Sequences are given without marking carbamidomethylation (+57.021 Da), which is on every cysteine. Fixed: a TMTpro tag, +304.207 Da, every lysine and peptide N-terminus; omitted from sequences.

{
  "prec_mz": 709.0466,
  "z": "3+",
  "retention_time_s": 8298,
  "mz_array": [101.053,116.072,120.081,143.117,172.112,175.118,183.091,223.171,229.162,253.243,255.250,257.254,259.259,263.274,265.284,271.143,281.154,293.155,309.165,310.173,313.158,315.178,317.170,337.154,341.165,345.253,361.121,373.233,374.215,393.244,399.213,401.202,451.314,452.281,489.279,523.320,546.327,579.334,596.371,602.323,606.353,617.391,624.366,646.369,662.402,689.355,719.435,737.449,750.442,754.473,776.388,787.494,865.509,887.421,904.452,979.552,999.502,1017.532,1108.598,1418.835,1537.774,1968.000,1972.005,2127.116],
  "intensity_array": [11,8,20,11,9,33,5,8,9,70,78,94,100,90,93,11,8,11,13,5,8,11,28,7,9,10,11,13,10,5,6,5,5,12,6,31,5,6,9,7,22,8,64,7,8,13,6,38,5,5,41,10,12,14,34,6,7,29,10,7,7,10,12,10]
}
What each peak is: 624.366: b3, 776.388: y7, 737.449: b4, 904.452: y8, 175.118: y1, 523.320: b2, 1017.532: y9, 606.353: b3-H2O, 120.081: immonium F, 887.421: y8-NH3, 689.355: y6, 452.281: b1, 865.509: b5, 293.155: y5-NH3^2+, 1108.598: b7, 374.215: y3, 596.371: a3, 602.323: y5, 979.552: b6, 719.435: b4-H2O
Best match: FATLQNELQSSLDAQR
Match probability: 99%
Mods: only the fixed ones; Error: +2.1 ppm; Intensity explained: 33%; Observed mass: 2124.118 Da; Residues whose order the peaks leave open: L12-D13, A14-Q15

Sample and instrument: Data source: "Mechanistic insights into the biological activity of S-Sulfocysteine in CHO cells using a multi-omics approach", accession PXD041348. Derived from Cricetulus griseus. The sample: run type: fraction series; strain: CHO-K1 GS; material: cells; extract: tryptic peptides, high pH reversed-phase fraction; fraction: fraction 3. Protease for the digest: trypsin. Run on timsTOF Pro.